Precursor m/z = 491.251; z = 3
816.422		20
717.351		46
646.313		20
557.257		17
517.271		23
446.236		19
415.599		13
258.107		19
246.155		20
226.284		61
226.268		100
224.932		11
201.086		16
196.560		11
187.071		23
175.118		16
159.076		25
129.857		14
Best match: DAAALDVVAEAAEAR (99%)
Mods: none
Calculated mass: 1470.7314 Da
Matched intensity: 56%
Backbone bonds with an ion: 10 of 14
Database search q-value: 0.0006
Protein match: Uncharacterized protein (CHLRE_03g145867v5, A0A2K3DVD3)
Location: 320-334
Taxon: Chlamydomonas reinhardtii
Precursor neutral mass: 1470.731 Da
Residues the ladder does not order: D1-A2, A4-D6, A12-E13
Explained peaks: a2 (159.076); y1 (175.118); b2 (187.071); internal AE (201.086); y2 (246.155); b3 (258.107); y4 (446.236); y5 (517.271); b6 (557.257); y6 (646.313); y7 (717.351); y8 (816.422)

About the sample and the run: The study covers Synechocystis sp. PCC 6803 and Chlamydomonas reinhardtii. Sample details: extract: co-immunoprecipitation eluate, in-gel trypsin digest. Proteolysis: trypsin. Spectra were acquired by HCD fragmentation.